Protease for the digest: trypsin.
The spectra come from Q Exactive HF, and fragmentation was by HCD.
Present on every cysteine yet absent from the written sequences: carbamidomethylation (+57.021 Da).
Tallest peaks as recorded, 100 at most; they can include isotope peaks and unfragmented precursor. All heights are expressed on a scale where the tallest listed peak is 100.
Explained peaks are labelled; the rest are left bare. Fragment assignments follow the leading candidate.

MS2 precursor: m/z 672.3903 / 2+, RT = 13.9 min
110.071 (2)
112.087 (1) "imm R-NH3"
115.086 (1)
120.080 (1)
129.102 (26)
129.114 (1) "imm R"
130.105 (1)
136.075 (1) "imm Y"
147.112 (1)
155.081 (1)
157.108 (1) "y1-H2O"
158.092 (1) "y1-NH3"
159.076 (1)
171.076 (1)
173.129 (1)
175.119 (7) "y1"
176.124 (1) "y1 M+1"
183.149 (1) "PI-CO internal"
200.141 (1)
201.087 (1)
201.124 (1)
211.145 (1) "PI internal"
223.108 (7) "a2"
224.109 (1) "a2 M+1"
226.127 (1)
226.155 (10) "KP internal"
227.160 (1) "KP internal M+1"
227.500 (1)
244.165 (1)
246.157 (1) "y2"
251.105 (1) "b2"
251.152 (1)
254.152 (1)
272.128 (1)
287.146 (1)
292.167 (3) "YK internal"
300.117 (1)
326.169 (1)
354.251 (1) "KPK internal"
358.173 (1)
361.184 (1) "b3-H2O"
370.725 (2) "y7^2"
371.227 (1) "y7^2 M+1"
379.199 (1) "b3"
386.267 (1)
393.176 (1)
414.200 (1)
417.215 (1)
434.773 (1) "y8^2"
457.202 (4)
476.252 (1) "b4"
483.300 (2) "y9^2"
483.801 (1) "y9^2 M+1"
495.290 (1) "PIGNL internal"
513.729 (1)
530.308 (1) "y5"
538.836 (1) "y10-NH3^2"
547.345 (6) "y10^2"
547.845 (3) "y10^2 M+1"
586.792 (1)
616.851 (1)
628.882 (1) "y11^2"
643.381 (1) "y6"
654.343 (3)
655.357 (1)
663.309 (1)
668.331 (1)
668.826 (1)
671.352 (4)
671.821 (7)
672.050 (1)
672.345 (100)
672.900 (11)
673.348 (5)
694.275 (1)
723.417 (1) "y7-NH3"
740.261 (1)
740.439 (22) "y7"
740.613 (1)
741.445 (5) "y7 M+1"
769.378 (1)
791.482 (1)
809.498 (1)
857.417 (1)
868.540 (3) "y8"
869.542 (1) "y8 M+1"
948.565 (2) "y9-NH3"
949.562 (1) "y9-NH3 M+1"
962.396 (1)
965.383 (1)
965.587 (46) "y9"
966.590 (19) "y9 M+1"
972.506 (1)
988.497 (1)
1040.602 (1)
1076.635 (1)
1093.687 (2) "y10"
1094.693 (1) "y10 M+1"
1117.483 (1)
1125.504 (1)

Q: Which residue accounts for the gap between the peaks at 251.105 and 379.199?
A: Difference 128.094, in line with lysine (K) (residue mass 128.095).

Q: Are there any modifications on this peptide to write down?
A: None.

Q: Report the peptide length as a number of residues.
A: It contains 12 residues.

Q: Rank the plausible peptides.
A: SYKPKPIGNLAR, probability 99%

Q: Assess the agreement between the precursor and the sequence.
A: Computed m/z 672.3933, giving -4.5 ppm error.

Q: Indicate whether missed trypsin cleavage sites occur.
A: No, none.